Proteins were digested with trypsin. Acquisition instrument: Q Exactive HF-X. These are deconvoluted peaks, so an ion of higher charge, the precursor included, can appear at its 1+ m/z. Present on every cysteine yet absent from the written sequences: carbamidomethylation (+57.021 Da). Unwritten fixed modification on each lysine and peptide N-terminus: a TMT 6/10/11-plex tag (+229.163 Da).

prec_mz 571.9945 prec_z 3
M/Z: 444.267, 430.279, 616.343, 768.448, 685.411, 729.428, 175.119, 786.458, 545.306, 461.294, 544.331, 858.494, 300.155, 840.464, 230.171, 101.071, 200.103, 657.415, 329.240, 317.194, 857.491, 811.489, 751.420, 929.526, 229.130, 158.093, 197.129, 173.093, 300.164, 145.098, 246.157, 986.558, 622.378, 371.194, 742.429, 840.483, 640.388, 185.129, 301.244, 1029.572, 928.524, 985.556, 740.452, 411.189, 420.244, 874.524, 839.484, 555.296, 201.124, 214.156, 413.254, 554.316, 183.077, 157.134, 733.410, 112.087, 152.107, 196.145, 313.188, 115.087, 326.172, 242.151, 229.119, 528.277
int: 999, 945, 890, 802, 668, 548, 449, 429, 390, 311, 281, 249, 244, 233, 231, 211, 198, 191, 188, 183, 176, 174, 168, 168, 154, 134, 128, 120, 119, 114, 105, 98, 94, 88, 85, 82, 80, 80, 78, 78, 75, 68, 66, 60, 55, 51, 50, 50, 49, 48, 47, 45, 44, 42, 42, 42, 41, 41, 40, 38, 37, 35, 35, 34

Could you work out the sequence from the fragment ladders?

The precursor ion at m/z 571.9945 carries charge 3+, so its neutral mass is 1712.962 Da.

The y ions, taken from the C-terminus, build up from water plus a proton (19.018):
y1 175.119: +156.101 = R
y2 246.157: +71.038 = A
y3 317.194: +71.037 = A
y4 430.279: +113.085 = L/I
y5 545.306: +115.027 = D
y6 616.343: +71.037 = A
y7 729.428: +113.085 = L/I
y9 928.524: +199.096 = maybe A + Q; order not shown
y10 1029.572: +101.048 = T
From the final y ion to the full peptide (MH+): 684.40 = an unresolved gap

The b ladder begins at 1.007 (a proton) and is read from the N-terminus:
b1 329.240: +328.233 = V with the terminal +229.16
b2 444.267: +115.027 = D
b4 685.411: +241.144 = maybe L/I + Q; order not shown
b5 786.458: +101.047 = T
b6 857.491: +71.033 = A
b7 985.556: +128.065 = Q

Result: VD<241.144>TAQLADLAAR, incomplete where a mass is shown. Read L as L or I.

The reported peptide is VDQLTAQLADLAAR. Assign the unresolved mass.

QL weighs 241.143, for the gap of 241.144.
The peptide's calculated mass is 1712.962 Da.

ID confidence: almost certain, 99%
Peak labels: 101.071 -> immonium Q, 112.087 -> immonium R-NH3, 145.098 -> internal TA-CO, 157.134 -> internal LA-CO, 158.093 -> y1-NH3, 173.093 -> internal TA, 175.119 -> y1, 185.129 -> internal LA, 200.103 -> internal AQ, 201.124 -> internal DL-CO, 214.156 -> internal QL-CO, 229.119 -> internal DL, 229.130 -> y2-NH3, 230.171 -> tag ion, 242.151 -> internal QL, 246.157 -> y2, 300.155 -> internal LAD, 300.164 -> y3-NH3, 301.244 -> a1, 313.188 -> internal AQL, 317.194 -> y3, 329.240 -> b1, 371.194 -> internal ADLA, 413.254 -> y4-NH3, 420.244 -> y8-H2O²⁺, 430.279 -> y4, 444.267 -> b2, 528.277 -> y5-NH3, 544.331 -> a3, 545.306 -> y5, 554.316 -> b3-H2O, 555.296 -> b3-NH3, 616.343 -> y6, 657.415 -> a4, 685.411 -> b4, 729.428 -> y7, 768.448 -> b5-H2O, 786.458 -> b5, 839.484 -> b6-H2O, 840.464 -> b6-NH3, 857.491 -> b6, 928.524 -> y9, 985.556 -> b7, 1029.572 -> y10